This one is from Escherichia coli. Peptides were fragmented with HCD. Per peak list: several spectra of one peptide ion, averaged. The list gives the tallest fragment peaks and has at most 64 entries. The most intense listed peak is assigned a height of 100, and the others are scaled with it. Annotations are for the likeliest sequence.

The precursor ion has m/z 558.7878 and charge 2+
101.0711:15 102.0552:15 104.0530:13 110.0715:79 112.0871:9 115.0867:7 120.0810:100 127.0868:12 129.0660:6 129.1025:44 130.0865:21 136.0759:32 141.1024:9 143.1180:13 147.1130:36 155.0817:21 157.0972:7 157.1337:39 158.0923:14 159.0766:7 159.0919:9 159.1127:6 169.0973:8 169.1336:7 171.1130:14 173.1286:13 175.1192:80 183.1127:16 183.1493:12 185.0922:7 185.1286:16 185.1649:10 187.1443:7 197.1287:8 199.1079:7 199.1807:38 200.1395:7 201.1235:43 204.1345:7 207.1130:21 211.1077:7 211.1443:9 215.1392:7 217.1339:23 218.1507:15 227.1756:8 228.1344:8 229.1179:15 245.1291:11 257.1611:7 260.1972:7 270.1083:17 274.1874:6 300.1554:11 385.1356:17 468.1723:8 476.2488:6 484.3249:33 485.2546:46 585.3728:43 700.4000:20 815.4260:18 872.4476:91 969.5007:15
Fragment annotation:
| m/z | ion |
|---|---|
| 175.1192 | y1 +R |
| 274.1874 | y2 +V |
| 484.3249 | y4 +PI |
| 585.3728 | y5 +T |
| 700.4000 | y6 +D |
| 815.4260 | y7 +D |
| 872.4476 | y8 +G |
| 969.5007 | y9 +P |
| 485.2546 | y9 2+ |
| 245.1291 | b2 +FP |
| 158.0923 | y1-NH3 |
| 257.1611 | y2-NH3 |
| 476.2488 | y9-H2O 2+ |
| 217.1339 | a2 |
| 127.0868 | internal PG-CO |
| 155.0817 | internal PG |
| 171.1130 | internal TP-CO |
| 183.1493 | internal PI-CO |
| 199.1079 | internal TP |
| 211.1443 | internal PI |
| 270.1083 | internal PGD |
| 385.1356 | internal PGDD |
| 112.0871 | Imm-R-NH3 |
| 120.0810 | Imm-F |
Leading candidate: FPGDDTPIVR (0.99)
Calculated monoisotopic mass: 1115.5611 Da | Cleavages seen: 8 of 9 | Order not fixed by the main ion series: P7-I8